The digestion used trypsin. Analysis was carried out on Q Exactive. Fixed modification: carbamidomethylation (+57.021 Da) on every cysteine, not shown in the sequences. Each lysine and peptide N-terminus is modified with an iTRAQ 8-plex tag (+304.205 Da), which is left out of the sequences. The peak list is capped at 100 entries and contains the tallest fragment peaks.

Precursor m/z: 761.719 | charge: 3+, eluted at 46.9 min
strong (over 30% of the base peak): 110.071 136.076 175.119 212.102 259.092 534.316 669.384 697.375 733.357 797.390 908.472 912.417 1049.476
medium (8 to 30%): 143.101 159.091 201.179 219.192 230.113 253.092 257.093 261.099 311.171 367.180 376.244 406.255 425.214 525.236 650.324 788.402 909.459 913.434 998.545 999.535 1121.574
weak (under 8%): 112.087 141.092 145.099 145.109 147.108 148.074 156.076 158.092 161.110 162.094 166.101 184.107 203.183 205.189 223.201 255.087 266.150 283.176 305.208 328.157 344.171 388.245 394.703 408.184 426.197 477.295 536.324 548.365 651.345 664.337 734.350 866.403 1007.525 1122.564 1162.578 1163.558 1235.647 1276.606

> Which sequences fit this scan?
TAGYPNVNIHN(deam)FTTSWR
Posterior probability: 99%
Runners-up: none

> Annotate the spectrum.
{"110.07": "imm(H)", "797.39": "y6", "697.38": "b4", "912.42": "y7", "136.08": "imm(Y)", "534.32": "b3", "212.10": "int(PN)", "908.47": "b6", "175.12": "y1", "669.38": "a4", "1049.48": "y8", "425.21": "int(PNVN)", "253.09": "int(HN(deam))", "311.17": "int(PNV)", "406.26": "b1", "909.46": "b14-H2O++", "1121.57": "b8", "650.32": "y5", "159.09": "imm(W)", "525.24": "y8++", "1276.61": "y10", "158.09": "y1-NH3", "112.09": "imm(R-NH3)", "328.16": "int(NVN)", "866.40": "y14-H2O++", "477.30": "b2", "344.17": "y2-NH3", "184.11": "int(PN-CO)"}

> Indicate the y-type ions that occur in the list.
y1, y5, y6, y7, y8 and y10.

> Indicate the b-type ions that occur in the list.
b1, b2, b3, b4, b6 and b8.

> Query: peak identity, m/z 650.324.
The peak at m/z 650.324 is the ion y5, which here means the last 5 residues (TTSWR), charge 1+.

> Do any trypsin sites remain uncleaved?
Missed cleavages: none.